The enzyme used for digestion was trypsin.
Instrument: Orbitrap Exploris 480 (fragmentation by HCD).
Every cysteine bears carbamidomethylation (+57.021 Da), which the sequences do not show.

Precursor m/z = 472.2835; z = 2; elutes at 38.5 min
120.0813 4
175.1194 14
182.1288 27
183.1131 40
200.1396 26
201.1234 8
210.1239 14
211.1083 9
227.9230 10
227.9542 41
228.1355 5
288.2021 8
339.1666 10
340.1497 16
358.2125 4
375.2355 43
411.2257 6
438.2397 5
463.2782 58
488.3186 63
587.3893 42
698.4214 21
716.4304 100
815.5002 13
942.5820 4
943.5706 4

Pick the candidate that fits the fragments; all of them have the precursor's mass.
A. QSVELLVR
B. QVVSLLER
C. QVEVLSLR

Option C.

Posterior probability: 99%
Marked peaks: 175.1194 [y1], 288.2021 [y2], 375.2355 [y3], 488.3186 [y4], 587.3893 [y5], 716.4304 [y6], 815.5002 [y7], 228.1355 [b2], 358.2125 [y3-NH3], 698.4214 [y6-H2O], 210.1239 [b2-H2O], 211.1083 [b2-NH3], 339.1666 [b3-H2O], 340.1497 [b3-NH3], 438.2397 [b4-H2O], 200.1396 [a2], 463.2782 [precursor-H2O²⁺], 183.1131 [int. LS-H2O], 201.1234 [int. LS]